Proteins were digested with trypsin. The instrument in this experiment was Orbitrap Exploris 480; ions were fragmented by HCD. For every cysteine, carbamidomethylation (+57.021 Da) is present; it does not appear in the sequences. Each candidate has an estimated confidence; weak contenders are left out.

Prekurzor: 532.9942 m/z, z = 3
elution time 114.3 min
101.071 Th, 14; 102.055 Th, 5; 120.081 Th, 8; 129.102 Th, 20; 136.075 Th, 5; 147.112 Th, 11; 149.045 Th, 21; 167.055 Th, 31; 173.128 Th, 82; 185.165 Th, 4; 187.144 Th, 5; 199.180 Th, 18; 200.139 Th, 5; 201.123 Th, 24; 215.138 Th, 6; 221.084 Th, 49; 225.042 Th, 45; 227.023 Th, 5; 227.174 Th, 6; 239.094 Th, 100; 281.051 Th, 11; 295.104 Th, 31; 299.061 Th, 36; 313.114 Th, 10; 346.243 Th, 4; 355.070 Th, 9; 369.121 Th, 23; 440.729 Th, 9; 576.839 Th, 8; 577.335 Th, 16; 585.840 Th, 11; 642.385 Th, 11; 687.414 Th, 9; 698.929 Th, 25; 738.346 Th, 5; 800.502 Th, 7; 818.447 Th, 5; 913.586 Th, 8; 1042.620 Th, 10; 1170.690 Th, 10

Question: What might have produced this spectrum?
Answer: TVLIQELINNIAKK [confident]

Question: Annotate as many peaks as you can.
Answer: imm(Q) at 101.071; imm(E) at 102.055; y1-H2O at 129.102; y1 at 147.112; a2 at 173.128; b2 at 201.123; y3 at 346.243; y10-H2O^2 at 576.839; y10-NH3^2 at 577.335; y10^2 at 585.840; y11^2 at 642.385; y6 at 687.414; y12^2 at 698.929; y7 at 800.502; y8 at 913.586; y9 at 1042.620; y10 at 1170.690

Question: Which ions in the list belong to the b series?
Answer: b2.

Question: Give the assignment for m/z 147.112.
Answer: The signal at m/z 147.112 is annotated y1: the last residue (K), charge 1+.